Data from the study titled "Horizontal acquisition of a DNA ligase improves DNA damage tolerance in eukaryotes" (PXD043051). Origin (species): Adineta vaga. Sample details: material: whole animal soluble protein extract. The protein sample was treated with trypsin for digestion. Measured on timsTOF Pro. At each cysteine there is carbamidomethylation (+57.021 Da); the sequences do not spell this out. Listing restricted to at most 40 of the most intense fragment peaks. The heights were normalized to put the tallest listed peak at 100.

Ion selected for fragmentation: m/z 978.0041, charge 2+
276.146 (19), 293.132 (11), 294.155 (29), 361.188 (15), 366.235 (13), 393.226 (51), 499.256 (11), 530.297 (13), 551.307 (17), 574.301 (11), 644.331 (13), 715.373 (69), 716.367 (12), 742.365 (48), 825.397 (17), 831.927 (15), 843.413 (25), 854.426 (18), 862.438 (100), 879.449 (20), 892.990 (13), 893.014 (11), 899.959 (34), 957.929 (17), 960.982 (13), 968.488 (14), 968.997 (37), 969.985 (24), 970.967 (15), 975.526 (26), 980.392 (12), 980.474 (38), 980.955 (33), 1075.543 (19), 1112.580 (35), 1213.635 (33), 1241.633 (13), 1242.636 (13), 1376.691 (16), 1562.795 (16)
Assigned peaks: 715.373: y(6); 862.438: y(7); 975.526: y(8); 1112.580: y(9); 1213.635: y(10); 1376.691: y(11); 1562.795: y(12); 899.959: y(14)++; 294.155: b(3); 393.226: b(4); 742.365: b(6); 843.413: b(7); 980.474: b(8); 276.146: b(3)-H2O; 825.397: b(7)-H2O; 1075.543: b(9)-H2O; 968.997: prec-H2O++
Best match: GVHVWYTHLFPSDQLR (99%)
Elemental formula: C92H131N25O23; Calculated monoisotopic mass: 1953.9850 Da; Error: +4.4 ppm; Intensity explained: 64%; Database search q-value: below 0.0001; Residues whose order the peaks leave open: G1-V2, P11-R16